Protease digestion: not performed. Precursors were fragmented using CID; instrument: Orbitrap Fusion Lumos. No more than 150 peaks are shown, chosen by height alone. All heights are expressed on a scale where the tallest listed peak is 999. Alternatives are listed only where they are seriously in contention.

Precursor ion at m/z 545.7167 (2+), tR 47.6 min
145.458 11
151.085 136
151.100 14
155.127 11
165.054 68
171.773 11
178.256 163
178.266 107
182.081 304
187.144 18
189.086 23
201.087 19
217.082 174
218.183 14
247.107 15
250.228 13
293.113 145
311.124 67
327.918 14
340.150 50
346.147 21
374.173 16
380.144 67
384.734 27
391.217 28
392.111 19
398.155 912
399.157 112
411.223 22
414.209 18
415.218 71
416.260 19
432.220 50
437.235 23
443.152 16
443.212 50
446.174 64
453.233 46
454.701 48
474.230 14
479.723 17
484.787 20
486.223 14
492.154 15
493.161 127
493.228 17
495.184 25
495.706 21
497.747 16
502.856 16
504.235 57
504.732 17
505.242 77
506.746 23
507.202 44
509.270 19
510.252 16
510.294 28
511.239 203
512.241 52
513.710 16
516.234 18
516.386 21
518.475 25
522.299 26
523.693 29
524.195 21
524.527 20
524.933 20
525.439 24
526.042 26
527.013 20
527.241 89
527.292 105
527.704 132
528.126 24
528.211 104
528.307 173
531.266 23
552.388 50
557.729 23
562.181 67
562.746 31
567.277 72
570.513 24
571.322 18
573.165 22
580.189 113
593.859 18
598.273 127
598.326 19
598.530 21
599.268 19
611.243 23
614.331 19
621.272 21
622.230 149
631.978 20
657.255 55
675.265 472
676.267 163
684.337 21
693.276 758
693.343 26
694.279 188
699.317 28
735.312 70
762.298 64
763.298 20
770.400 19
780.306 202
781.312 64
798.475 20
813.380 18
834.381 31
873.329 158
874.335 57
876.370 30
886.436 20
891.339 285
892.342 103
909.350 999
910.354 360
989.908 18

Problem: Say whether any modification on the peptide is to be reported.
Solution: Modified: yes (oxidation on M3).

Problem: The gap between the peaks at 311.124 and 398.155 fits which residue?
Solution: The peaks are 87.031 apart, matching serine (S) with residue mass 87.032.

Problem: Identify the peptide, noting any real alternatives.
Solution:
  DEM[Oxidation]TSLSEY (near certain, 99%)

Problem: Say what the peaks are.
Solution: y1 182.081 | int. TS 189.086 | a2 217.082 | y2-H2O 293.113 | y2 311.124 | y3-H2O 380.144 | b3 392.111 | y3 398.155 | y3 iso1 399.157 | b4 493.161 | y4-H2O 493.228 | y4 511.239 | y4 iso1 512.241 | b5-H2O 562.181 | b5 580.189 | y5 598.273 | b6-H2O 675.265 | b6-H2O iso1 676.267 | b6 693.276 | b6 iso1 694.279 | y6 699.317 | b7-H2O 762.298 | b7-H2O iso1 763.298 | b7 780.306 | b7 iso1 781.312 | b8-H2O 891.339 | b8-H2O iso1 892.342 | b8 909.350 | b8 iso1 910.354

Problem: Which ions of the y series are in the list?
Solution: y1, y2, y3, y4, y5 and y6.

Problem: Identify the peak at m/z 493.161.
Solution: Ion: b4. m/z: 493.161. Corresponds to the first 4 residues (DEMT), charge 1+.